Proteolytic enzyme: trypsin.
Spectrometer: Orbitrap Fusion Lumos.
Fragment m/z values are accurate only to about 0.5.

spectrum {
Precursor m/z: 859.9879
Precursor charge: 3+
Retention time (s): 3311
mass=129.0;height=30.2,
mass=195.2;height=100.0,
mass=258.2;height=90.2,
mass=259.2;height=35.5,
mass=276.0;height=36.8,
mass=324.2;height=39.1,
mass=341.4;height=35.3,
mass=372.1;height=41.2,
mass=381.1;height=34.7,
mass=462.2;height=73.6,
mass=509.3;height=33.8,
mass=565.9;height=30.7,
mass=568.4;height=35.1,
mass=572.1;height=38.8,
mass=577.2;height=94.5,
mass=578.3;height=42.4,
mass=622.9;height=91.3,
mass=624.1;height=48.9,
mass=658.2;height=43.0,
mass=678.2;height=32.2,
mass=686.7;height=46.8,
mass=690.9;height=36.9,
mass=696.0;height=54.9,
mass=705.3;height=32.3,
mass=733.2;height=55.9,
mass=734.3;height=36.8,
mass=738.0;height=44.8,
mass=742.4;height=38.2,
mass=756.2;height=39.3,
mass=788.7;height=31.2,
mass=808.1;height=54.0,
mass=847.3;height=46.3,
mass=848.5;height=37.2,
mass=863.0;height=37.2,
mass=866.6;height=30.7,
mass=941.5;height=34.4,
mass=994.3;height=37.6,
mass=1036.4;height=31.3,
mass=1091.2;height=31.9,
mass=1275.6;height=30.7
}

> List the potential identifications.
GHEGKS(ph)DDEGNGS(ph)GDENGVDSVEK (prob. 99%)

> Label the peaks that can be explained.
195.2 is b2, 577.2 is y5, 462.2 is y4, 733.2 is y7, 686.7 is y13(2+), 847.3 is y8, 658.2 is y12(2+), 578.3 is y5 isotope, 324.2 is b3, 994.3 is b10-H3PO4, 276.0 is y2, 381.1 is b4, 509.3 is b5, 1091.2 is y10, 866.6 is b16(2+), 129.0 is y1-H2O

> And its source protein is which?
AP-1-like transcription factor YAP7 (YAP7, Q08182), residues 107 to 130.

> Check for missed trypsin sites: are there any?
The chain stayed uncut after K5, which makes 1.

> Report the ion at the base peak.
The signal at m/z 195.2 corresponds to b2, namely the first 2 residues (GH), charge 1+.